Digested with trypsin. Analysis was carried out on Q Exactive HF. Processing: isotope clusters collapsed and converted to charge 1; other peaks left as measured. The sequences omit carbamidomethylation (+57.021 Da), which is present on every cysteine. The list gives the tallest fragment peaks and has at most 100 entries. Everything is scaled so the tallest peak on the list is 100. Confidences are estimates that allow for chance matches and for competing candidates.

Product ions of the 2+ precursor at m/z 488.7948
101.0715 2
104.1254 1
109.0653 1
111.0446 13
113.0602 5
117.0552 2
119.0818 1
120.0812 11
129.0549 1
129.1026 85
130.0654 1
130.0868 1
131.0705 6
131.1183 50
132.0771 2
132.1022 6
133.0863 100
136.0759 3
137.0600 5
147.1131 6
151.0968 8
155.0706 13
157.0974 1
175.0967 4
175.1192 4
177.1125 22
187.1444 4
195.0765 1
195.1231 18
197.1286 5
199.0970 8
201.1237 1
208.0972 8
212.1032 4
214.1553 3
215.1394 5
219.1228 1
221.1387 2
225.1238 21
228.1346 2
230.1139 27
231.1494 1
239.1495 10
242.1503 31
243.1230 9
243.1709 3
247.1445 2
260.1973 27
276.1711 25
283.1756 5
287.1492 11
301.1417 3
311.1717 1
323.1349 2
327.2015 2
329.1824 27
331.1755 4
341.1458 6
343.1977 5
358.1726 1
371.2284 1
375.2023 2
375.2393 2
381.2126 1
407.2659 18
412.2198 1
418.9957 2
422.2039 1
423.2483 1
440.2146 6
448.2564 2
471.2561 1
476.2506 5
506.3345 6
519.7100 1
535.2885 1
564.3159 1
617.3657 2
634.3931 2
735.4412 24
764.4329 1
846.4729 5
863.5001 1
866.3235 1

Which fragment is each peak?
132.1022  y1
260.1973  y2
407.2659  y3
506.3345  y4
634.3931  y5
735.4412  y6
863.5001  y7
242.1503  b2
343.1977  b3
471.2561  b4
423.2483  b7^2+
243.1709  y2-NH3
617.3657  y5-NH3
846.4729  y7-NH3
225.1238  b2-NH3
214.1553  a2
311.1717  int. TQV-H2O
329.1824  int. TQV
358.1726  int. QTQ
375.2023  int. QVF
375.2393  int. VFK
476.2506  int. TQVF
101.0715  imm(Q)
120.0812  imm(F)

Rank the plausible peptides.
LQTQVFKL (prob. 0.99)